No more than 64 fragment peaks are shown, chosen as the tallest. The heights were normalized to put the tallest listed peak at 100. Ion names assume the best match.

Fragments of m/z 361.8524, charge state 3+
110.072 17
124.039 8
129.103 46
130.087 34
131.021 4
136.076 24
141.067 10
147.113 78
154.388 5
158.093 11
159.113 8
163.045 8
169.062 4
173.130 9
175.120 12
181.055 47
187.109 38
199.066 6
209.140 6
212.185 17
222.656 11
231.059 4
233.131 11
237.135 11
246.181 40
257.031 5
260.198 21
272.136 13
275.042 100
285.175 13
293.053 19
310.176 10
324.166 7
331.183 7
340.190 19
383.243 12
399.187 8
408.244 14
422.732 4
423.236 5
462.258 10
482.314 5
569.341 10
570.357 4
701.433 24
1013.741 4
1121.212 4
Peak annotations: imm H at 110.072, y1-18 at 129.103, y1-17 at 130.087, y1 at 147.113, a2 at 158.093, b2-17 at 169.062, y2 at 246.181, y5^2 at 285.175, internal SVH at 324.166, y3 at 383.243, internal VSVH at 423.236, y4 at 482.314, y5 at 569.341
Peptide call: NADDVSVHVK
Confidence in the match: 0.99
Monoisotopic mass: 1082.5356 Da
Precursor error: -0.2 ppm
Bond coverage: 5 of 9
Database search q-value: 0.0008
Source protein: Putative quinone oxidoreductase YhfP (yhfP, O07615)
Species: Bacillus subtilis
Measured neutral mass: 1082.535 Da

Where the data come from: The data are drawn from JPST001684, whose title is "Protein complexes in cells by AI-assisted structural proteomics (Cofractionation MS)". This one is from Bacillus subtilis subsp. subtilis str. 168. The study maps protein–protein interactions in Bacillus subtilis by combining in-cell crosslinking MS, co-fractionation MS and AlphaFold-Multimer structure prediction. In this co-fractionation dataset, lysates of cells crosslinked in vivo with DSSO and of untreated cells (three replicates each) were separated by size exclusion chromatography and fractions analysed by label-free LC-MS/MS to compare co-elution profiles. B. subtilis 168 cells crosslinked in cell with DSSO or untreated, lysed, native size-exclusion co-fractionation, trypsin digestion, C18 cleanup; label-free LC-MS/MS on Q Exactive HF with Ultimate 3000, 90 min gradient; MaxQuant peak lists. Experimental condition: strain: 168. Protein cleavage by trypsin.